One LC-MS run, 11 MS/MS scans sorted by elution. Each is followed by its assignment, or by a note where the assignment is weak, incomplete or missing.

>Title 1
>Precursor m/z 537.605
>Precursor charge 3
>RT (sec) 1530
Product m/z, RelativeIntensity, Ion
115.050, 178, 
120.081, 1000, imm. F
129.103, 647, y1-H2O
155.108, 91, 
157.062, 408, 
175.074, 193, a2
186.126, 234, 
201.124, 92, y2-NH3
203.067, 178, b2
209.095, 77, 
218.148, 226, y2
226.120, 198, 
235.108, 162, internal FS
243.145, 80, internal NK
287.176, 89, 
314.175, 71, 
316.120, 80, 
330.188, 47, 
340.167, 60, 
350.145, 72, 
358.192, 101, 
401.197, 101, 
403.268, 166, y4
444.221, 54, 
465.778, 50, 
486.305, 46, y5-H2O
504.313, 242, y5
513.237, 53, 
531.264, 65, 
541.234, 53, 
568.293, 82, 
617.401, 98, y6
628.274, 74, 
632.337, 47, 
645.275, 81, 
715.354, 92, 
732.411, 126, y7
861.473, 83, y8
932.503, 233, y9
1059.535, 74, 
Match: SDFSNKAEDLTGKAK
Confidence: 99%
Formula: C68H111N19O26 | Protein's organism: Corynebacterium glutamicum | Neutral mass: 1609.793 Da

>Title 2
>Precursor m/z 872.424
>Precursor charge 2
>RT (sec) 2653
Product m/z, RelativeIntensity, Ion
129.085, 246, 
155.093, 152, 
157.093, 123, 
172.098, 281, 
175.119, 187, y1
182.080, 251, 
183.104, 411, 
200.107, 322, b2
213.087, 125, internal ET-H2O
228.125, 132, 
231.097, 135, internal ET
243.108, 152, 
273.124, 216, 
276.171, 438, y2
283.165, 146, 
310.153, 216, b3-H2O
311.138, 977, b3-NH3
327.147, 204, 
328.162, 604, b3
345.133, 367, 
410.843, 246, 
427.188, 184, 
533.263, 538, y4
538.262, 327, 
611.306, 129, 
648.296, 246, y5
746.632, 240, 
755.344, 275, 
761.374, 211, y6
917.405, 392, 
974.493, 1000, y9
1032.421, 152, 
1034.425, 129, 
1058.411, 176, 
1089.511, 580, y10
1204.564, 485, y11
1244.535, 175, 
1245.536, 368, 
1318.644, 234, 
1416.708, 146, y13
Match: QAQVLDDGGVIDQETR
Confidence: 99%
Formula: C71H118N22O29 | Protein's organism: Corynebacterium glutamicum | Neutral mass: 1742.833 Da

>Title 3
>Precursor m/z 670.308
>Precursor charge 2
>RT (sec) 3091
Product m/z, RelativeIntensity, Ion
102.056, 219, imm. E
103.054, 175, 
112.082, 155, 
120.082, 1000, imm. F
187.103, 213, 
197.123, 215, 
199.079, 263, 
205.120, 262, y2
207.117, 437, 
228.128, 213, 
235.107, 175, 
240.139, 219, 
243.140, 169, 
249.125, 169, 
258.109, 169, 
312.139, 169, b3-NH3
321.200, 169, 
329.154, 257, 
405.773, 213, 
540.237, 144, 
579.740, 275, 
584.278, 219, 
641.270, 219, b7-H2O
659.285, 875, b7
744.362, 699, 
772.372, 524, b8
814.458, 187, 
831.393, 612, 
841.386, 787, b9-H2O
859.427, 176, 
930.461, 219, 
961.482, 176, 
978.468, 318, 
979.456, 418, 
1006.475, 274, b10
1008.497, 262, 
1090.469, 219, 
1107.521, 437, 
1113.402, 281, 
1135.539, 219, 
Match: RGDGSEGLSFESV
Confidence: 90%
Formula: C55H86N16O23 | Protein's organism: Corynebacterium glutamicum | Neutral mass: 1338.601 Da

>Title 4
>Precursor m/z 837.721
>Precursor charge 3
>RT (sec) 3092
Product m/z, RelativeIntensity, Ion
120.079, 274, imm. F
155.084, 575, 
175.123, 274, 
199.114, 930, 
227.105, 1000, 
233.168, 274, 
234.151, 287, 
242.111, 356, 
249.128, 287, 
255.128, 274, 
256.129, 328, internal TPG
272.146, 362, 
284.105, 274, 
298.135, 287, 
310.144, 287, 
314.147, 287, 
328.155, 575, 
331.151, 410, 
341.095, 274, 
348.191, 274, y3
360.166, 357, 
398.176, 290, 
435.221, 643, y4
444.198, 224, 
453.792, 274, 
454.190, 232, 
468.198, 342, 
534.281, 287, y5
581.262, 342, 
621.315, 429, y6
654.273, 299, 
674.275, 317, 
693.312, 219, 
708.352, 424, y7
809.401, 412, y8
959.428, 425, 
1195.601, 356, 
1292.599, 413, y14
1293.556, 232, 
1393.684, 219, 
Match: AQDSLFETPETPGSAGNTSSVSNSK
Confidence: 90%
Formula: C103H163N29O44 | Protein's organism: Corynebacterium glutamicum | Neutral mass: 2510.141 Da

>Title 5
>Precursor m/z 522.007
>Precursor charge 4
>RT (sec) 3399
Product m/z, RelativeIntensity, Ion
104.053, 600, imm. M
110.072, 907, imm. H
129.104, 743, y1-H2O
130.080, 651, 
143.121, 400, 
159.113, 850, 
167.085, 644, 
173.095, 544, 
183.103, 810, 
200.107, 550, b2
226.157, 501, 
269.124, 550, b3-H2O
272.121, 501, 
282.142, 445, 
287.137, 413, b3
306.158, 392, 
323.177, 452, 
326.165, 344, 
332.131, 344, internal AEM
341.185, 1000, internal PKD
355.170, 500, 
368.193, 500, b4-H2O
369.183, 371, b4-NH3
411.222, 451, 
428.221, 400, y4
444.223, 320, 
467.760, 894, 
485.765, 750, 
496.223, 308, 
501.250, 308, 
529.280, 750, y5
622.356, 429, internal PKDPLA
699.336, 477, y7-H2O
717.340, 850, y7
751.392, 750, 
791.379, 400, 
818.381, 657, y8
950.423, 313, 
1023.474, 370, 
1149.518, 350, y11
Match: AQSVPKDPLAEMTGMTSGHK
Confidence: 90%
Formula: C87H145N25O30S2 | Protein's organism: Corynebacterium glutamicum | Neutral mass: 2083.999 Da

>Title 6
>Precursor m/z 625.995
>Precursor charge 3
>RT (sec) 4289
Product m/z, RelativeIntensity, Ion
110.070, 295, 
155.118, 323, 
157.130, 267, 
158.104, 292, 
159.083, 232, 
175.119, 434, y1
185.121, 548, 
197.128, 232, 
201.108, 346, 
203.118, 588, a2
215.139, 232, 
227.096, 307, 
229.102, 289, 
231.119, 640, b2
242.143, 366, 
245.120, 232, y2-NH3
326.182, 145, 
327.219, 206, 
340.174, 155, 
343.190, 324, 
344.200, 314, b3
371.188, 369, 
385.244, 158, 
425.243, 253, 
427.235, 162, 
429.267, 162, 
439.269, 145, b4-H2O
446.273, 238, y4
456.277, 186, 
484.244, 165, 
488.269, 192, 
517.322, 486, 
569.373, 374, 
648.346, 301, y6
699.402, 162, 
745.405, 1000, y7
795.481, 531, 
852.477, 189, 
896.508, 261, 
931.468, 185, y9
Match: VMLITTGTQGEPMAALSR
Confidence: 90%
Formula: C79H138N22O26S2 | Protein's organism: Corynebacterium glutamicum | Neutral mass: 1874.963 Da

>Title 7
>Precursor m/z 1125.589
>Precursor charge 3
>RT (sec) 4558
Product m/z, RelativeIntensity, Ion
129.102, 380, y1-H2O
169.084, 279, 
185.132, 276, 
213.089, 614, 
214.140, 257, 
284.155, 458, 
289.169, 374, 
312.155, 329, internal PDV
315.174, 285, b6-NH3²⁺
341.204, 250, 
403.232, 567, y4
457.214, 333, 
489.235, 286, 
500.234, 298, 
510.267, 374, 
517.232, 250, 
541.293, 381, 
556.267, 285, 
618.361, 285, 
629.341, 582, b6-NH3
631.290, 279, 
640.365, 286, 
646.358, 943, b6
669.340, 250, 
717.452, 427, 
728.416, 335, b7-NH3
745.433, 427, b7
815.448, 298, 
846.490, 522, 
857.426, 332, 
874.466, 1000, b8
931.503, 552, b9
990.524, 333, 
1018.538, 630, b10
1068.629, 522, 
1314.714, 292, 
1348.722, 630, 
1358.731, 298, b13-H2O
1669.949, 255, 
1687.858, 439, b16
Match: RGGYVLVEGSKETPDVILMGSGSEVQLAVNAAK
Confidence: 60%
Neutral mass: 3373.745 Da

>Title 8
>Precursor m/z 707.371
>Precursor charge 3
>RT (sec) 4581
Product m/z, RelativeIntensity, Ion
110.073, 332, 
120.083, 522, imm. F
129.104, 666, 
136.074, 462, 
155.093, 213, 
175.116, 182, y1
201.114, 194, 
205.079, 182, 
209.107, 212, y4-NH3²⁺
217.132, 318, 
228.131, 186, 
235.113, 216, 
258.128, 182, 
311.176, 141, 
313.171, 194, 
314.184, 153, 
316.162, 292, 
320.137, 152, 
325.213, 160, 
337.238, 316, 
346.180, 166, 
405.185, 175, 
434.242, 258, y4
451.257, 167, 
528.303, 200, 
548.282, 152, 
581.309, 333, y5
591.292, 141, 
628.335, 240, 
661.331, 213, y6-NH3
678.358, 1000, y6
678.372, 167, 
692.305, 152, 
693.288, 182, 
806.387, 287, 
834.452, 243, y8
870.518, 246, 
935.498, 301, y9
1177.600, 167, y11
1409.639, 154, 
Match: ADFDGLPVKEITGVPFASTR
Confidence: 90%
Formula: C96H150N24O30 | Protein's organism: Corynebacterium glutamicum | Neutral mass: 2119.091 Da

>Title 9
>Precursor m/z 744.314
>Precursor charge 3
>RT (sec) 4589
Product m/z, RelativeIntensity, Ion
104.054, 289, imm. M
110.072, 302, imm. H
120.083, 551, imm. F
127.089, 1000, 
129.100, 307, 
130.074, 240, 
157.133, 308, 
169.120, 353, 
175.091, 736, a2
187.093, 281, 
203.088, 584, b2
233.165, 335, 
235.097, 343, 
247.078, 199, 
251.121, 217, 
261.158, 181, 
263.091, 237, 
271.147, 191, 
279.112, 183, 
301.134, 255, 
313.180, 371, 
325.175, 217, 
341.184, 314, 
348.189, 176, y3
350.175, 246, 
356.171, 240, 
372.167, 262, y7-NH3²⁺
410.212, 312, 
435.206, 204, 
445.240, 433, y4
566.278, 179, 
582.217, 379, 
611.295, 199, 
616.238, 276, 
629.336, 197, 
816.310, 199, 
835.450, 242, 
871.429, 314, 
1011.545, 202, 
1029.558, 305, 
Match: AMMMFLMDAYHEDEAPNSK
Confidence: 60%
Neutral mass: 2229.920 Da

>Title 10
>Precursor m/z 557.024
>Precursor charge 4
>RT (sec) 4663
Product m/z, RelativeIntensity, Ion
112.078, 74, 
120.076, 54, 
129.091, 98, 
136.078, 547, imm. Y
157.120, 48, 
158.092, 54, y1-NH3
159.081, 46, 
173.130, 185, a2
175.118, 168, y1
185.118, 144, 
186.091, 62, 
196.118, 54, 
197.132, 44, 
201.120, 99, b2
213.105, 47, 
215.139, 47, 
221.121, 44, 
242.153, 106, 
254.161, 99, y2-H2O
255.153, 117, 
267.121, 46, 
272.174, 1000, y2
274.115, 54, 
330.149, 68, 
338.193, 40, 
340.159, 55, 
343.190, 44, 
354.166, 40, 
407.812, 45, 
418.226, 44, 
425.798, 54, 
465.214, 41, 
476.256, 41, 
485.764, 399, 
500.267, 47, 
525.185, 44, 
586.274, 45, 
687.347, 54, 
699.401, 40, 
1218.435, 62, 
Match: TVETDGYNAIQIAYGEIDPR
Confidence: 60%
Neutral mass: 2224.067 Da

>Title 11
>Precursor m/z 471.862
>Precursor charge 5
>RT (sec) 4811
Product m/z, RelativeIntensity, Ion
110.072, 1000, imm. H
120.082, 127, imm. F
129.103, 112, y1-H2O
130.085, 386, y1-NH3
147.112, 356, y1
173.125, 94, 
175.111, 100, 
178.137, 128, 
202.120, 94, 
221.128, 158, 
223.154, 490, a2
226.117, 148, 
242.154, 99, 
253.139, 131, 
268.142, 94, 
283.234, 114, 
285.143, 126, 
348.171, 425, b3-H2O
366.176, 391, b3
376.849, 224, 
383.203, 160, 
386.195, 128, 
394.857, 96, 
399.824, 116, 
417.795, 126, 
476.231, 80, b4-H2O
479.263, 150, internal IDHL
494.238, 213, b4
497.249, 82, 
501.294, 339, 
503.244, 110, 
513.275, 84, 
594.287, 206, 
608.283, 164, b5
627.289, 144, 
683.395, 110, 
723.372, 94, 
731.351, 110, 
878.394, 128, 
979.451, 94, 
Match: HIDQNVLTFHIDHLDLLAIK
Confidence: 60%
Neutral mass: 2354.274 Da

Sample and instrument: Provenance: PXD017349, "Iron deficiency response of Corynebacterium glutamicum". The sample originates from Corynebacterium glutamicum ATCC 13032. Recorded for this sample: strain: ATCC 13032; genotype: wild type; material: cells; medium: glucose minimal medium; time: late exponential phase; treatment: regular iron; dose: 36 µM iron. The proteins were cleaved with trypsin. Spectrometer: TripleTOF 6600.